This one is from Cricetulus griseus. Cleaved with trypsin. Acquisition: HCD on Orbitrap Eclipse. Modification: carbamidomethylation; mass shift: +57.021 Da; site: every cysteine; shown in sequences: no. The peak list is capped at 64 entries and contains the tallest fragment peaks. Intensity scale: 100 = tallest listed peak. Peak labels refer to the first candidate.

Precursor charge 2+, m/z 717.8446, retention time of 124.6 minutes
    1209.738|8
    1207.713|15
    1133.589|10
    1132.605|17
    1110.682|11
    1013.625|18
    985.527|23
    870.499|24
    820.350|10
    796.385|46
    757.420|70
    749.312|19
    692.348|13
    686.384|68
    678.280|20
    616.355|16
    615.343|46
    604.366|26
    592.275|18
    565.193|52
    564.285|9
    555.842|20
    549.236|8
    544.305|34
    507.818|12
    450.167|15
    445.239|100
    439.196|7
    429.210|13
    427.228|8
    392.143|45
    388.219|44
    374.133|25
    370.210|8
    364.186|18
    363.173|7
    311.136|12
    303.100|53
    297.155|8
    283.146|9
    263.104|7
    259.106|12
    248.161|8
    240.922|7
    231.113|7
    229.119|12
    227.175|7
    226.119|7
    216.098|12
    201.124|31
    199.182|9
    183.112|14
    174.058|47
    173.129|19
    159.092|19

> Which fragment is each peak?
388.219: y4
445.239: y5
544.305: y6
615.343: y7
686.384: y8
757.420: y9
870.499: y10
985.527: y11
1132.605: y12
174.058: b1
303.100: b2
450.167: b3
565.193: b4
678.280: b5
749.312: b6
820.350: b7
370.210: y4-H2O
427.228: y5-H2O
201.124: int(DL-CO)
229.119: int(DL)
263.104: int(FD)
374.133: int(EFD-H2O)
392.143: int(EFD)

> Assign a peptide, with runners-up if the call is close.
1) [Acetyl]-MEFDLAAAVGPGSK | firm, 99%

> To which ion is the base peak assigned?
Identity of m/z 445.239: y5 - the last 5 residues (GPGSK), charge 1+.

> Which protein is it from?
Immortalization up-regulated protein-like (LOC113837215, A0A8C2QHI2), residues 1 to 14.

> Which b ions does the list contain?
b1, b2, b3, b4, b5, b6 and b7.

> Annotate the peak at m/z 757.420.
m/z 757.420 is due to y9, that is, the last 9 residues (AAAVGPGSK), charge 1+.